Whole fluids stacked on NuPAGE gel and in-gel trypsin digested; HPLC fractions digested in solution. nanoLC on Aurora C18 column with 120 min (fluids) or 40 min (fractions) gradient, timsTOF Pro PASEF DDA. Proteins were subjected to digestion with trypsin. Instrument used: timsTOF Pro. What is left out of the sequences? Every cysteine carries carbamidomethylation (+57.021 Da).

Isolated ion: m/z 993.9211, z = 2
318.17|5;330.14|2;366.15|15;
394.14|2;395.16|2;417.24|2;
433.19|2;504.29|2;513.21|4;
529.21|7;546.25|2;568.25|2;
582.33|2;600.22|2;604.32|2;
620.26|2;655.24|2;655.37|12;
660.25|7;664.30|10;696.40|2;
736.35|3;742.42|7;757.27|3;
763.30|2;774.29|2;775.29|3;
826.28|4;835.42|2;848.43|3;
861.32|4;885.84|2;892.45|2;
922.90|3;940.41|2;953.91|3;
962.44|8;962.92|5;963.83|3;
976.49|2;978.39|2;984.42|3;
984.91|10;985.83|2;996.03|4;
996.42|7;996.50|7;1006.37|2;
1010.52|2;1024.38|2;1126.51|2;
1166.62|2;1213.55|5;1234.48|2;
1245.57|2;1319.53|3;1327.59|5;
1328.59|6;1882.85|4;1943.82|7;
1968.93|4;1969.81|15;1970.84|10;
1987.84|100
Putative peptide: M[Oxidation]FAYMNSYDLACSVGGGK - 98%
Calculated monoisotopic mass: 1985.8322 Da; Explained intensity: 26%; Cleavages seen: 10 of 17
Peaks accounted for:
y(4)+: 318.17
b(3)+: 366.15
y(5)+: 417.24
int. FAYM: 513.21
b(4)+: 529.21
b(5)+: 660.25
y(7)+: 664.30
b(6)-NH3+: 757.27
b(6)+: 774.29
y(9)+: 848.43
b(7)+: 861.32
precursor-H2O++: 984.91
b(8)-H2O+: 1006.37
b(8)+: 1024.38
y(11)+: 1126.51
y(12)+: 1213.55
b(10)-H2O+: 1234.48
y(13)+: 1327.59
y(13)+ isotope: 1328.59